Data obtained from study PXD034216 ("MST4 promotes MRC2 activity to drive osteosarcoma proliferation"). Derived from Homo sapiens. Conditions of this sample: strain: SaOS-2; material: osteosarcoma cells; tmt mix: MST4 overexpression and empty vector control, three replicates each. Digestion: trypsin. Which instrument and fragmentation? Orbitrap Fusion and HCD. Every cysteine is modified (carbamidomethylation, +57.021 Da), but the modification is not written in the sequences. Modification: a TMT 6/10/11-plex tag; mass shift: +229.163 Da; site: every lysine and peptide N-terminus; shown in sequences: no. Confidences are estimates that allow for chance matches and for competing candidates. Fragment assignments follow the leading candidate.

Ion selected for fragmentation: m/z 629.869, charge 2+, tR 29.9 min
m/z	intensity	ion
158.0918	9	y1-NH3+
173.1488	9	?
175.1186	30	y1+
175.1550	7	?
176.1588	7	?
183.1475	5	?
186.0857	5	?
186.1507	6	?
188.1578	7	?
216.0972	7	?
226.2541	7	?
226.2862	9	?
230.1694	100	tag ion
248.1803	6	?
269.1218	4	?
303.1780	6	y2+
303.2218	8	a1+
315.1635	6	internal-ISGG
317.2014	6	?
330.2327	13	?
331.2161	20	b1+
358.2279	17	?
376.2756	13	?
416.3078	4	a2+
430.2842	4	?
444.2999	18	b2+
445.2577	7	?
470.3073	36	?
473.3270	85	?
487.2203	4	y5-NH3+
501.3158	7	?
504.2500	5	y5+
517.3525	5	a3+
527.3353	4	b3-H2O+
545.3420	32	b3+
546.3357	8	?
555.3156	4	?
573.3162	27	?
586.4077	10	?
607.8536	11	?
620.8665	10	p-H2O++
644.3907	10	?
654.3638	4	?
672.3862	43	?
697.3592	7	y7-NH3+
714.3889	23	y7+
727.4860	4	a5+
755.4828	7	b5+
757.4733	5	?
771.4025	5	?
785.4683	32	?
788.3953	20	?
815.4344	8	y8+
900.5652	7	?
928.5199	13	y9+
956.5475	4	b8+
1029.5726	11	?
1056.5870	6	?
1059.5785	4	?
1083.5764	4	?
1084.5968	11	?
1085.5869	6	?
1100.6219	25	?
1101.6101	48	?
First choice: TLTPISGGQR
Confidence: firm
Close rivals: none in contention
Mods: only the fixed ones
Share of listed intensity explained: 37%
Protein: Origin recognition complex subunit 1 (ORC1, Q13415)
Position in protein: 335-344
Measured neutral mass: 1257.723 Da